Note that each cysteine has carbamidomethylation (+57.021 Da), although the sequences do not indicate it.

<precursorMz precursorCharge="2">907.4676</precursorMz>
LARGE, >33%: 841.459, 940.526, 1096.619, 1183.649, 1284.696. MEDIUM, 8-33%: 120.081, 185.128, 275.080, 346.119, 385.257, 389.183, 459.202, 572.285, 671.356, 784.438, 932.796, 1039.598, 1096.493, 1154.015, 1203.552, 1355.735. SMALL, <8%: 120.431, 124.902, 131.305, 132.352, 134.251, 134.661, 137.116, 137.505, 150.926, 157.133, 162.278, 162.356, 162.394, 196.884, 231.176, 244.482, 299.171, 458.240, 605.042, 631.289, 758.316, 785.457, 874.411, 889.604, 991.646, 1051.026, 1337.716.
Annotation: a2 (157.133); b2 (185.128); internal NC (275.080); b3 (299.171); internal NCA (346.119); y3 (458.240); b4 (459.202); y4 (572.285); b6 (631.289); y5 (671.356); b8-NH3 (758.316); y6 (784.438); y7 (841.459); b9 (874.411); y8 (940.526); y9 (1039.598); y10 (1096.619); y11 (1183.649); y12 (1284.696); y13-H2O (1337.716); y13 (1355.735)
Matches: {"AINCATSGVVGLVNCLR(+10)": "99%"}
Modifications: a heavy SILAC label on R17
Chemical formula: C68[13C]6H130N20[15N]4O24S2
Mass error: -0.4 ppm
Share of listed intensity explained: 78%
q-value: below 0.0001
From protein: Fatty acid synthase (FASN, P49327)
Position in protein: 1445-1461
Taxon: Homo sapiens
Measured neutral mass: 1812.921 Da
Stretches of unproven order: A1-I2, C15-R17

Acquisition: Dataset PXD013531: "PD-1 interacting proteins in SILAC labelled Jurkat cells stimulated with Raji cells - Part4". Species sampled: Homo sapiens. Sample details: strain: Jurkat T cells with heavy-labelled Raji B cells; material: PD-1-OST affinity-purified complexes from cell lysate; extract: Strep-Tactin affinity purification. The enzyme used for digestion was trypsin. Acquisition was done on Orbitrap Fusion Lumos. Multiply charged fragments may be listed at their singly charged m/z, since the data were charge-deconvoluted.